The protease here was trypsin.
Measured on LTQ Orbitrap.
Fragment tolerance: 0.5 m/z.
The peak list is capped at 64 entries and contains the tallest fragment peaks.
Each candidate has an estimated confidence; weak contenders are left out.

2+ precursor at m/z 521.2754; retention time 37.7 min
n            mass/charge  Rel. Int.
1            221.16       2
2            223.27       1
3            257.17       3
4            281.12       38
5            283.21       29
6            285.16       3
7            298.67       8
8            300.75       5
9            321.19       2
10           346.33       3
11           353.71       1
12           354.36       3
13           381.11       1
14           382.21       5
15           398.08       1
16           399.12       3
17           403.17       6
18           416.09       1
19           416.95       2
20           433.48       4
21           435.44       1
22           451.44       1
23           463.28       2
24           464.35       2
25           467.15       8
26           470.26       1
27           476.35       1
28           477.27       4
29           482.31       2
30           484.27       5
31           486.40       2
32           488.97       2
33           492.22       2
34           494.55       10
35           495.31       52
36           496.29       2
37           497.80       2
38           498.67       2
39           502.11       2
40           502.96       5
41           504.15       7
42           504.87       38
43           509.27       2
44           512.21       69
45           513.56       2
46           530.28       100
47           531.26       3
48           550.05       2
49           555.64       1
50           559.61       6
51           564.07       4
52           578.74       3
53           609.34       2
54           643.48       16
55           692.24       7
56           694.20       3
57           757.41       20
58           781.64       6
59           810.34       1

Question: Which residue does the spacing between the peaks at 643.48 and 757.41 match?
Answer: The separation is 113.93, consistent with asparagine (N) at residue mass 114.04.

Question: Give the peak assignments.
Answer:
a4+: 257.17
b4+: 285.16
y4+: 346.33
b5-NH3+: 382.21
b5+: 399.12
b6-NH3+: 495.31
b6-NH3+ isotope: 496.29
y6+: 530.28
y6+ isotope: 531.26
y7+: 643.48
y8+: 757.41

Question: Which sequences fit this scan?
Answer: {"GGGLNIPSGGGR": 0.99}

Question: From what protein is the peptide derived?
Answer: Uncharacterized protein (NPIL_72661, A0A8X6MMH5), residues 377 to 388.

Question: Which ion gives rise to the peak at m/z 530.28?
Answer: The ion at m/z 530.28 is y6+, corresponding to the last 6 residues (PSGGGR), charge 1+.